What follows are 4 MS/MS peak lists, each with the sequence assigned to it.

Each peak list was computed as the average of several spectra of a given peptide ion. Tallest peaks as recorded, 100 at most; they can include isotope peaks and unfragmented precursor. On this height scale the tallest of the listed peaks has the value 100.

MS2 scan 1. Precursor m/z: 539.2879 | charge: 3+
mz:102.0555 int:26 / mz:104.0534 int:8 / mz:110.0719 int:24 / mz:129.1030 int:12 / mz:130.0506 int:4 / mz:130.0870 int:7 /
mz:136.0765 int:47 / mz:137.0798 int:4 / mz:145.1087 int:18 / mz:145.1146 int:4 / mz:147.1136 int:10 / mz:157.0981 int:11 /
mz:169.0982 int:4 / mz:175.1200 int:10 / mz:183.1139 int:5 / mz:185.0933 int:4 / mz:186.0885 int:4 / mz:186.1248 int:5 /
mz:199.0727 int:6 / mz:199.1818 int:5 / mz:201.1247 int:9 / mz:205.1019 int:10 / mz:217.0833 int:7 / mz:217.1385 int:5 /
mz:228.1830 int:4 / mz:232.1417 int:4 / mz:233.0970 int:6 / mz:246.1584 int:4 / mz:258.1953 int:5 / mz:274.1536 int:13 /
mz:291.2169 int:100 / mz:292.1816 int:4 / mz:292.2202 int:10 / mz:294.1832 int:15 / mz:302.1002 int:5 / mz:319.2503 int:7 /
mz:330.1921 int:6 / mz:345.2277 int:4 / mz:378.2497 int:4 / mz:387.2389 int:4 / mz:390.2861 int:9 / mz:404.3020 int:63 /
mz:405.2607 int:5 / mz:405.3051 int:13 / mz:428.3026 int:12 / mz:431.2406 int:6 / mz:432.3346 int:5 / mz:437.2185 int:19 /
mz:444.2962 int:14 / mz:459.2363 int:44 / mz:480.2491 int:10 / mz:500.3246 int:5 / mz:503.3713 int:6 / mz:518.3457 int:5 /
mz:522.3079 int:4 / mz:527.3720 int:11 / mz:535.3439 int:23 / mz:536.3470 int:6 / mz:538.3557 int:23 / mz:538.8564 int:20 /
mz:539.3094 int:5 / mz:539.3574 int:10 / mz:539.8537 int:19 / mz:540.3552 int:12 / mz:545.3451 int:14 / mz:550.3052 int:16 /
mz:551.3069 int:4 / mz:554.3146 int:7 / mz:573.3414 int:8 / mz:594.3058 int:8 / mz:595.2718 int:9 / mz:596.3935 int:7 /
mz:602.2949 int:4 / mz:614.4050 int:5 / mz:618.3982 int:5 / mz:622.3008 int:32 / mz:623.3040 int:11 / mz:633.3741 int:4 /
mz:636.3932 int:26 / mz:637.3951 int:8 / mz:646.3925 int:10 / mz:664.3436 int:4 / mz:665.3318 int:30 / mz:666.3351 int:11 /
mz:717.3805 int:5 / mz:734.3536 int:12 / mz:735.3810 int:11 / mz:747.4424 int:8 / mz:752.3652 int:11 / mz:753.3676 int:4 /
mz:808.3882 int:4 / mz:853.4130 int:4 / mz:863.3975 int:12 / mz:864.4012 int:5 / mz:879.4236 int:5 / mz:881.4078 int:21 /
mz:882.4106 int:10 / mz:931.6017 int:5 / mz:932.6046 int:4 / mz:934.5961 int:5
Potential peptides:
1. [+144.1021]-EYIDSEVTMIK[+144.1021] (99%)
Elemental formula: C66[13C]6H118N14[15N]2O23S | Cleavages seen: 10 of 10 | Residues the ladder does not order: none
Fragment ions: {"102.0555": "immonium E", "104.0534": "immonium M", "136.0765": "immonium Y", "137.0798": "immonium Y isotope", "145.1087": "whole tag", "183.1139": "internal VT-H2O", "199.0727": "internal SE-H2O", "201.1247": "internal VT", "205.1019": "internal TM-CO", "217.0833": "internal SE", "233.0970": "internal TM", "246.1584": "a(1)+", "274.1536": "b(1)+", "291.2169": "y(1)+", "292.2202": "y(1)+ isotope", "404.3020": "y(2)+", "405.3051": "y(2)+ isotope", "437.2185": "b(2)+", "522.3079": "a(3)+", "535.3439": "y(3)+", "536.3470": "y(3)+ isotope", "550.3052": "b(3)+", "551.3069": "b(3)+ isotope", "636.3932": "y(4)+", "637.3951": "y(4)+ isotope", "665.3318": "b(4)+", "666.3351": "b(4)+ isotope", "734.3536": "b(5)-H2O+", "752.3652": "b(5)+", "753.3676": "b(5)+ isotope", "853.4130": "a(6)+", "863.3975": "b(6)-H2O+", "864.4012": "b(6)-H2O+ isotope", "881.4078": "b(6)+", "882.4106": "b(6)+ isotope"}

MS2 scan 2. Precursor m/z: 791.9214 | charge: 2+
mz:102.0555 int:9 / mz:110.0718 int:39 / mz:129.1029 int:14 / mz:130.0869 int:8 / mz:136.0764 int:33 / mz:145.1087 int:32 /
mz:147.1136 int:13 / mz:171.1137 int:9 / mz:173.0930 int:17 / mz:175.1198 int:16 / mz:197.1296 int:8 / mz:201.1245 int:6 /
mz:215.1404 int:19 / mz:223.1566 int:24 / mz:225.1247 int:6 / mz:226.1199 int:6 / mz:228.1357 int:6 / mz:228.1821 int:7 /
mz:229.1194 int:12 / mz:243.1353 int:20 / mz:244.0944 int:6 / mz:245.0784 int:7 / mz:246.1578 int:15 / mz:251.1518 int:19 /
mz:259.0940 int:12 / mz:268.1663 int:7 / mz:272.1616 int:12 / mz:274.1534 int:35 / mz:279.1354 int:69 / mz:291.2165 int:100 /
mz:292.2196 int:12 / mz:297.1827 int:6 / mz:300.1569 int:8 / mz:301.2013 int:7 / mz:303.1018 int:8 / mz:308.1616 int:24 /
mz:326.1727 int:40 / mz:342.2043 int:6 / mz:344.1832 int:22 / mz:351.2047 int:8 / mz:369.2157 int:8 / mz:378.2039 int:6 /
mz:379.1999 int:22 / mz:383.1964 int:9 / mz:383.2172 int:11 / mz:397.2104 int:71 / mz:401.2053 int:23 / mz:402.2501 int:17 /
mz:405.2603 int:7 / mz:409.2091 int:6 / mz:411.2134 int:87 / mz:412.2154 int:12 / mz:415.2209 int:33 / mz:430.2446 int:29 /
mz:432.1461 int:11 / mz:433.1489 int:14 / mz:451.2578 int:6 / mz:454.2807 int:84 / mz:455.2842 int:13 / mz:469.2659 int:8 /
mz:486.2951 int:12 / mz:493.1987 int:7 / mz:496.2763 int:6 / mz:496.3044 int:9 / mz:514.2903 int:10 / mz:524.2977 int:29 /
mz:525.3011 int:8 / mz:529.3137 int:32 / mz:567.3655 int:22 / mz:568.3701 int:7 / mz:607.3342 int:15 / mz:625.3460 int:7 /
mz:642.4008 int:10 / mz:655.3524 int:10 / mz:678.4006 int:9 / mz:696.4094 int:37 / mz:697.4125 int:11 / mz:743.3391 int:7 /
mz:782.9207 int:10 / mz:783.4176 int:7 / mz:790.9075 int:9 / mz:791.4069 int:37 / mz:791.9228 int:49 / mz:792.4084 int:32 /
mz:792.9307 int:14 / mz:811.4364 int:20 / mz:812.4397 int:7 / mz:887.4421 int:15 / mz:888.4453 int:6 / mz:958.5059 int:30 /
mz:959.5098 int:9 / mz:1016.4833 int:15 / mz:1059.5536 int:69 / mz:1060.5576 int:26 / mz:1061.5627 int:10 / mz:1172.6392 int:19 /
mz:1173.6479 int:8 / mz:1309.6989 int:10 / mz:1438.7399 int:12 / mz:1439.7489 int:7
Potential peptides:
1. [+144.1021]-EHITFDEIYK[+144.1021] (99%)
Elemental formula: C68[13C]6H111N15[15N]2O21 | Cleavages seen: 9 of 9 | Residues the ladder does not order: none
Fragment ions: {"102.0555": "immonium E", "110.0718": "immonium H", "136.0764": "immonium Y", "145.1087": "whole tag", "197.1296": "internal IT-H2O", "215.1404": "internal IT", "223.1566": "internal HI-CO", "225.1247": "internal EI-H2O", "243.1353": "internal EI", "245.0784": "internal DE", "246.1578": "a(1)+", "251.1518": "internal HI", "274.1534": "b(1)+", "291.2165": "y(1)+", "292.2196": "y(1)+ isotope", "383.2172": "a(2)+", "411.2134": "b(2)+", "412.2154": "b(2)+ isotope", "454.2807": "y(2)+", "455.2842": "y(2)+ isotope", "493.1987": "internal TFDE", "496.3044": "a(3)+", "524.2977": "b(3)+", "525.3011": "b(3)+ isotope", "567.3655": "y(3)+", "568.3701": "y(3)+ isotope", "607.3342": "b(4)-H2O+", "625.3460": "b(4)+", "655.3524": "y(9)++", "678.4006": "y(4)-H2O+", "696.4094": "y(4)+", "697.4125": "y(4)+ isotope", "782.9207": "precursor-H2O++", "783.4176": "precursor-H2O++ isotope", "791.9228": "precursor++", "811.4364": "y(5)+", "812.4397": "y(5)+ isotope", "887.4421": "b(6)+", "888.4453": "b(6)+ isotope", "958.5059": "y(6)+", "959.5098": "y(6)+ isotope", "1016.4833": "b(7)+", "1059.5536": "y(7)+", "1060.5576": "y(7)+ isotope", "1061.5627": "y(7)+ 2nd isotope", "1172.6392": "y(8)+", "1173.6479": "y(8)+ isotope", "1309.6989": "y(9)+"}

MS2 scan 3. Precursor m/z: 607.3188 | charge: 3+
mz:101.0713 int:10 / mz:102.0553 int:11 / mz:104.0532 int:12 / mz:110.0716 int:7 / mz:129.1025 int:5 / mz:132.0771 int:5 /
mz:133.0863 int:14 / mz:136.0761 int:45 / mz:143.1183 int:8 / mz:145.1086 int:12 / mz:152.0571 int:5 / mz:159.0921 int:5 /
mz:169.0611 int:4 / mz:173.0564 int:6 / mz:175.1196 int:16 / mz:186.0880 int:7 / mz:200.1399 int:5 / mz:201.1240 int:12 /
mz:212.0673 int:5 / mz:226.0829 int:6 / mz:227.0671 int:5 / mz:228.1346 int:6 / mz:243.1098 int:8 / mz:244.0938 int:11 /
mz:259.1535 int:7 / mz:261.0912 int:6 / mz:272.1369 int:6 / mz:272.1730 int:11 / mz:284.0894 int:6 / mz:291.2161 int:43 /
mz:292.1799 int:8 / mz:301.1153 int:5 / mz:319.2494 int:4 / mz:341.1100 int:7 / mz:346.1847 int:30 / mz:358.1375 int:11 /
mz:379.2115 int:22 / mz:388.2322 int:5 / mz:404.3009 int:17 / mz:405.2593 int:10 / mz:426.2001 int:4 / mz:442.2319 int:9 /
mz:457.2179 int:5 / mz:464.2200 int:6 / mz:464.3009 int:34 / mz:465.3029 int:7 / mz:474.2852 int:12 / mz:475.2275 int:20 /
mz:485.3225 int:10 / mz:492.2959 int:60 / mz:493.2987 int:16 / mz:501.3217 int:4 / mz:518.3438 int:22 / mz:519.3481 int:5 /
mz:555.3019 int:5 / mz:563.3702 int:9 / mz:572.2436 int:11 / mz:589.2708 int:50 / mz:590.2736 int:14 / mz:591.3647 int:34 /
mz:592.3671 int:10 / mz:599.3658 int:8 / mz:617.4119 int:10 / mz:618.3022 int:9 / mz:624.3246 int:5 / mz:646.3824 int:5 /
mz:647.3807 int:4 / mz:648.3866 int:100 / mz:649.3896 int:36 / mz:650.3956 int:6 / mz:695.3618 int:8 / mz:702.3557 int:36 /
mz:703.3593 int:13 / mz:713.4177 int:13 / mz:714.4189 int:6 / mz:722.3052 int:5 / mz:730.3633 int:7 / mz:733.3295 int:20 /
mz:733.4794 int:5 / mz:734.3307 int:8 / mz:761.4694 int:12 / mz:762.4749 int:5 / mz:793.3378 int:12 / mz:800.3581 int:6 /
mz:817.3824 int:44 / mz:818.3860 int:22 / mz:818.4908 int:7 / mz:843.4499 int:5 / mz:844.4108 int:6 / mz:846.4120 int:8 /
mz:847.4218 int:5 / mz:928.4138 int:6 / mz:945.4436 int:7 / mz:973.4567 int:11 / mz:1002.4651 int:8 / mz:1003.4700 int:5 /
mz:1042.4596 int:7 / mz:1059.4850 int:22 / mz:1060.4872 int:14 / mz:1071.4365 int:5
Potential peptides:
1. [+144.1021]-FSLVGIGGQDLNEGNR (99%)
Elemental formula: C75[13C]3H126N23[15N]O26 | Cleavages seen: 14 of 15 | Residues the ladder does not order: G14-N15
Fragment ions: {"101.0713": "immonium Q", "102.0553": "immonium E", "145.1086": "whole tag", "175.1196": "y(1)+", "186.0880": "internal GQ", "200.1399": "internal LN-CO", "201.1240": "internal SL", "228.1346": "internal LN", "243.1098": "internal GGQ", "244.0938": "internal QD", "272.1369": "y(2)-NH3+", "292.1799": "b(1)+", "301.1153": "internal GQD", "346.1847": "y(3)+", "358.1375": "internal GGQD", "379.2115": "b(2)+", "457.2179": "y(4)-H2O+", "464.2200": "y(8)-H2O++", "464.3009": "a(3)+", "465.3029": "a(3)+ isotope", "474.2852": "b(3)-H2O+", "475.2275": "y(4)+", "492.2959": "b(3)+", "493.2987": "b(3)+ isotope", "563.3702": "a(4)+", "572.2436": "y(5)-NH3+", "589.2708": "y(5)+", "590.2736": "y(5)+ isotope", "591.3647": "b(4)+", "592.3671": "b(4)+ isotope", "648.3866": "b(5)+", "649.3896": "b(5)+ isotope", "650.3956": "b(5)+ 2nd isotope", "702.3557": "y(6)+", "703.3593": "y(6)+ isotope", "733.4794": "a(6)+", "761.4694": "b(6)+", "762.4749": "b(6)+ isotope", "800.3581": "y(7)-NH3+", "817.3824": "y(7)+", "818.3860": "y(7)+ isotope", "818.4908": "b(7)+", "928.4138": "y(8)-NH3+", "945.4436": "y(8)+", "1002.4651": "y(9)+", "1003.4700": "y(9)+ isotope", "1042.4596": "y(10)-NH3+", "1059.4850": "y(10)+", "1060.4872": "y(10)+ isotope"}

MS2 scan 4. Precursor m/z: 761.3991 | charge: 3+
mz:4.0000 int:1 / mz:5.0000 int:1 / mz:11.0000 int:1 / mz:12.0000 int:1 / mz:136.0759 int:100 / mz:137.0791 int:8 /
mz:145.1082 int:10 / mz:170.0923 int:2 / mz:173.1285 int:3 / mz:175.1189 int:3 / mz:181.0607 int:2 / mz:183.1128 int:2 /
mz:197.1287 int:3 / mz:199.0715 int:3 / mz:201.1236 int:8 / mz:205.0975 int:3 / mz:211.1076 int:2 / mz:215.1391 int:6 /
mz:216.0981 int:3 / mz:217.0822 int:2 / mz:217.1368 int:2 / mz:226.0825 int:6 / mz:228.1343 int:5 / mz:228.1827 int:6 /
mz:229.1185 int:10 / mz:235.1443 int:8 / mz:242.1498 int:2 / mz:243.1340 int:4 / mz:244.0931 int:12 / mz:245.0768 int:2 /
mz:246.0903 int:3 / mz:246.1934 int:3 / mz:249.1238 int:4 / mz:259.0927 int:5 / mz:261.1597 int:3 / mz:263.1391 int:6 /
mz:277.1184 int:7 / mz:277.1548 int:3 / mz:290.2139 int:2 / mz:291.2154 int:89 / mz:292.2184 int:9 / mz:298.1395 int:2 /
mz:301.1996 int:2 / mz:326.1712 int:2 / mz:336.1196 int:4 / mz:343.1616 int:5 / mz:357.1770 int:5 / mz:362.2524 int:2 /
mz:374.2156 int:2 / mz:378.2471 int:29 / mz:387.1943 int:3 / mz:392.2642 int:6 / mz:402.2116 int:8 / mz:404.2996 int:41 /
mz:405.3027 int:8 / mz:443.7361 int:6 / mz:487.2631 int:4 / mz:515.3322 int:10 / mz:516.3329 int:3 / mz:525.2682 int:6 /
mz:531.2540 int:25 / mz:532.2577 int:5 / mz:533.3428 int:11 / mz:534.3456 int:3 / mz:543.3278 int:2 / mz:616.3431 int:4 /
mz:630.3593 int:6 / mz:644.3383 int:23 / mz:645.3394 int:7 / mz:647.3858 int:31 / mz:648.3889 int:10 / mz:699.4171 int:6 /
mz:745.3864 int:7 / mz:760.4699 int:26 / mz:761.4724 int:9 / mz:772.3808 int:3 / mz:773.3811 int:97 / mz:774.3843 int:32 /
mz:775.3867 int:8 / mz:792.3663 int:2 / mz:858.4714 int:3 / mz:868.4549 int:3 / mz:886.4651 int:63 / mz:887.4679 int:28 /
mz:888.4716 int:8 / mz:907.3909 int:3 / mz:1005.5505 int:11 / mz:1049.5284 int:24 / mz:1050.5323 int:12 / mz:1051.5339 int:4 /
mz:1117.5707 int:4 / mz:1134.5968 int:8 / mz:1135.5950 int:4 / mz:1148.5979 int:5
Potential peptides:
1. [+144.1021]-AGEELEIYVENMLNELK[+144.1021] (99%)
Elemental formula: C95[13C]6H164N22[15N]2O33S | Cleavages seen: 12 of 16 | Residues the ladder does not order: A1-E3, N11-L13
Fragment ions: {"136.0759": "immonium Y", "137.0791": "immonium Y isotope", "145.1082": "whole tag", "201.1236": "internal VE-CO", "211.1076": "internal VE-H2O", "215.1391": "internal EL-CO", "216.0981": "internal EN-CO", "226.0825": "internal EN-H2O", "228.1343": "internal LN", "229.1185": "internal VE", "235.1443": "internal YV-CO", "243.1340": "internal EL", "244.0931": "internal EN", "246.0903": "internal NM", "259.0927": "internal EE", "263.1391": "internal YV", "277.1548": "internal IY", "291.2154": "y(1)+", "292.2184": "y(1)+ isotope", "343.1616": "internal VEN", "357.1770": "internal LNE", "374.2156": "a(3)+", "402.2116": "b(3)+", "404.2996": "y(2)+", "405.3027": "y(2)+ isotope", "515.3322": "y(3)-H2O+", "516.3329": "y(3)-H2O+ isotope", "531.2540": "b(4)+", "532.2577": "b(4)+ isotope", "533.3428": "y(3)+", "534.3456": "y(3)+ isotope", "616.3431": "a(5)+", "630.3593": "y(4)-NH3+", "644.3383": "b(5)+", "645.3394": "b(5)+ isotope", "647.3858": "y(4)+", "648.3889": "y(4)+ isotope", "745.3864": "a(6)+", "773.3811": "b(6)+", "774.3843": "b(6)+ isotope", "775.3867": "b(6)+ 2nd isotope", "858.4714": "a(7)+", "868.4549": "b(7)-H2O+", "886.4651": "b(7)+", "887.4679": "b(7)+ isotope", "888.4716": "b(7)+ 2nd isotope", "1005.5505": "y(7)+", "1049.5284": "b(8)+", "1050.5323": "b(8)+ isotope", "1051.5339": "b(8)+ 2nd isotope", "1117.5707": "y(8)-NH3+", "1134.5968": "y(8)+", "1135.5950": "y(8)+ isotope", "1148.5979": "b(9)+"}

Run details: The sample under study is from Plasmodium falciparum. Tandem mass spectra were obtained by HCD.